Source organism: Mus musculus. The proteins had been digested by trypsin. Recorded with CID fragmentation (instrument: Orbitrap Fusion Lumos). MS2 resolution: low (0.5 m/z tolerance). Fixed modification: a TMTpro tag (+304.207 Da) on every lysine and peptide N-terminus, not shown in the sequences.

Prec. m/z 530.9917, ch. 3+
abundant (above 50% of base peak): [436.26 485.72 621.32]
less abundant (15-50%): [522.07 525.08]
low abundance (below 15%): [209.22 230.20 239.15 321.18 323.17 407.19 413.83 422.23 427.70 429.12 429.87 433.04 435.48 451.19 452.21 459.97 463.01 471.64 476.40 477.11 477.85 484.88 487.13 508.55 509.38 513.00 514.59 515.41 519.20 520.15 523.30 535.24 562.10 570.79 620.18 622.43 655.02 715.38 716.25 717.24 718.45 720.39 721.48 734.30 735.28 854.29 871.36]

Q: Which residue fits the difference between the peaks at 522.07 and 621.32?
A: For a gap of 99.25, the match is valine (V), with residue mass 99.07.

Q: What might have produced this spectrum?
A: FAPNHVVAK
Chance of being right: 99%

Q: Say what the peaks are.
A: {"429.12": "y5^2+", "436.26": "b5^2+", "451.19": "y1", "485.72": "b6^2+", "522.07": "y2", "525.08": "prec-H2O^3+", "570.79": "b8^2+ or y8^2+", "620.18": "b3", "621.32": "y3", "622.43": "y3 13C", "717.24": "b4-NH3", "720.39": "y4", "721.48": "y4 13C", "734.30": "b4", "735.28": "b4 13C"}

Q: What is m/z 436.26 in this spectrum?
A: The peak at m/z 436.26 belongs to b5^2+, i.e. the first 5 residues (FAPNH), charge 2+.

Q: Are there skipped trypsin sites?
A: Zero.

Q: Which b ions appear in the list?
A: b3, b4, b5 and b6.

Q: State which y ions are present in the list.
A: y1, y2, y3, y4 and y5.